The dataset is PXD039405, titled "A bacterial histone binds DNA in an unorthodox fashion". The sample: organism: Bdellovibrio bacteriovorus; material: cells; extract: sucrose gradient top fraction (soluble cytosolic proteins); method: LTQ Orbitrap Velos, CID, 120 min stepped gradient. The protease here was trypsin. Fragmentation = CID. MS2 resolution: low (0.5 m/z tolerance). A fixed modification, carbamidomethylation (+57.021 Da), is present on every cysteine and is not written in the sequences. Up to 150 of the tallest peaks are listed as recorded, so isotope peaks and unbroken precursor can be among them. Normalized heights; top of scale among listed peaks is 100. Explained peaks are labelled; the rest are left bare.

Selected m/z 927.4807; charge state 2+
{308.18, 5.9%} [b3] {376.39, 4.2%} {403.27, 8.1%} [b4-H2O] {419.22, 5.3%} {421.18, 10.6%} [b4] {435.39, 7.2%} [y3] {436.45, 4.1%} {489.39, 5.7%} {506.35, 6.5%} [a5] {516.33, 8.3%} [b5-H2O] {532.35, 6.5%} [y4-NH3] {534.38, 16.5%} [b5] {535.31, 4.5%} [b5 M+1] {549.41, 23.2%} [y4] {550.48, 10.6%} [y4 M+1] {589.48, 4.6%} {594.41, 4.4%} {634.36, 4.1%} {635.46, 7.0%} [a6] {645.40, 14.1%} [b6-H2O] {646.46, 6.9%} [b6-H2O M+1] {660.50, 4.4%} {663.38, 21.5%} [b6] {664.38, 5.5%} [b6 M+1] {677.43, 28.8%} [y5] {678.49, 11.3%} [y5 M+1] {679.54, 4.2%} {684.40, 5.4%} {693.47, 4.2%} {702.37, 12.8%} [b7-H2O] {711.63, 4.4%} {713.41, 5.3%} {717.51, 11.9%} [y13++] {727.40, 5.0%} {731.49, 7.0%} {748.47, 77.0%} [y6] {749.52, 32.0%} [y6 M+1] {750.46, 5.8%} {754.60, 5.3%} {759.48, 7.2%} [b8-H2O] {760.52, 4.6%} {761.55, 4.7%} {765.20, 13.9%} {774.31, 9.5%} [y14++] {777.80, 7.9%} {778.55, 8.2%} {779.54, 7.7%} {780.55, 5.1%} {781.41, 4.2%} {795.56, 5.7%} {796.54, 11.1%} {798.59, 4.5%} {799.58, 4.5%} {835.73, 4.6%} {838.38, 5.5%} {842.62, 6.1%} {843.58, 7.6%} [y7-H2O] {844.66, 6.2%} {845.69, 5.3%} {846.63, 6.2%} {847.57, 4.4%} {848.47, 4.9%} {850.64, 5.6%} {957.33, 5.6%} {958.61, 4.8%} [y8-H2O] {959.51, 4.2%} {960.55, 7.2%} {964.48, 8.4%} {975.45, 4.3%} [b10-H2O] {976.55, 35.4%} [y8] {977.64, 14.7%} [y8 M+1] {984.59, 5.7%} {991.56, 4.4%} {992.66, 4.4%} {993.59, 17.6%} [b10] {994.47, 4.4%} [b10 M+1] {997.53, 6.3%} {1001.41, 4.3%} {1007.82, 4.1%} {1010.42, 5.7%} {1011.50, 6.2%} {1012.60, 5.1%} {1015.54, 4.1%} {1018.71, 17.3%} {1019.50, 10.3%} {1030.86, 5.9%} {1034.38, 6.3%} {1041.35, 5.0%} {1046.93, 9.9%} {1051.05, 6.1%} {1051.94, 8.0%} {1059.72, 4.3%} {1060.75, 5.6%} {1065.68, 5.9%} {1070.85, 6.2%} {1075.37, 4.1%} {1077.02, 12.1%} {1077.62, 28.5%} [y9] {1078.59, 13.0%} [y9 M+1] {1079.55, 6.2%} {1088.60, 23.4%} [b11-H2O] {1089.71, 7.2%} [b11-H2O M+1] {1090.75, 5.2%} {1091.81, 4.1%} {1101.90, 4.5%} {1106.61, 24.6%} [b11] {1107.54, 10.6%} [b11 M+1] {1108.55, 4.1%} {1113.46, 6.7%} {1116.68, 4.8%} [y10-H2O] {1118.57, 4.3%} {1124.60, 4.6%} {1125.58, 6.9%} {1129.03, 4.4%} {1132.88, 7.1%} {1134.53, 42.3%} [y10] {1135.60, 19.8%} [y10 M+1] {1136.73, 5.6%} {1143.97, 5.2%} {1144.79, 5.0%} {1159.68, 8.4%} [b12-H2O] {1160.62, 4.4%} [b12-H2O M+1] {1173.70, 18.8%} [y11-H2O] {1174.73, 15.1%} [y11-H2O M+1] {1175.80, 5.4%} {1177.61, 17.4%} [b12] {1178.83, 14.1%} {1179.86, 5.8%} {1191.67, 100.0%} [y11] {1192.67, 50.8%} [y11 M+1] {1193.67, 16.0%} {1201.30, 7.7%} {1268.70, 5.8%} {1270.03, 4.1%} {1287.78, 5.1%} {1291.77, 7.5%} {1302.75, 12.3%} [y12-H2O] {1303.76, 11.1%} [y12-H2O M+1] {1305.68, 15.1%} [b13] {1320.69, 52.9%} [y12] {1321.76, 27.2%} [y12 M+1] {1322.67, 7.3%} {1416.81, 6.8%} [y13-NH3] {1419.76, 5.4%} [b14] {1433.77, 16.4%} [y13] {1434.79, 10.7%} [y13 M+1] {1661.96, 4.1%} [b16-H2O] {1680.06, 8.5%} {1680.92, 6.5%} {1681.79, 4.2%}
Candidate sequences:
1. SGYLLEGGTDIAQNFLR [confident, 99%]
Chemical formula: C82H128N22O27; Monoisotopic mass: 1852.9319 Da; From protein: VWFA domain-containing protein (Bd3132, Q6MIM2); Precursor neutral mass: 1852.947 Da